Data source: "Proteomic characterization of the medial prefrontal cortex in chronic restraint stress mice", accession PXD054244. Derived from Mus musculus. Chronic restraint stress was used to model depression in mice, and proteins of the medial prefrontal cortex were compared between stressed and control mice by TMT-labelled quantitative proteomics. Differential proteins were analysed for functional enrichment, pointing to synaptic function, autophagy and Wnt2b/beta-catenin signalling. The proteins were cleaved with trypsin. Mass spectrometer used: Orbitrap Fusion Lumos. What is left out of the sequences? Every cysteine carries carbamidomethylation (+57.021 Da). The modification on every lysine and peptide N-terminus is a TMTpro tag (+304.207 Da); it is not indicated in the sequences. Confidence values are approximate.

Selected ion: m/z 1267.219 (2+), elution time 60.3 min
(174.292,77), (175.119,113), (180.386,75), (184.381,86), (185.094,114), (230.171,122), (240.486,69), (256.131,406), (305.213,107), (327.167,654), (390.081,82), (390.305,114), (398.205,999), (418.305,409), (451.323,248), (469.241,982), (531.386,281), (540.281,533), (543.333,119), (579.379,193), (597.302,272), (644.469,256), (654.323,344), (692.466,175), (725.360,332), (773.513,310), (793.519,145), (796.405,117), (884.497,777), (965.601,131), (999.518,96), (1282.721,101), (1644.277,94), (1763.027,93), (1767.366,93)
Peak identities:
- y1 +R, 175.119
- y5, 543.333
- y9, 884.497
- y10 +D, 999.518
- y13 +AIV, 1282.721
- b1 +L, 418.305
- b2 +L, 531.386
- b3 +L, 644.469
- b4 +E, 773.513
- a1, 390.305
- internal PAS, 256.131
- tag ion, 305.213
Ranking:
1) LLLEVSYEAIVDGGINPASLR | 90%
Modified residues: only the fixed ones | Chemical formula: C108[13C]7H190N26[15N]2O35 | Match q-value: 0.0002 | Neutral mass: 2532.423 Da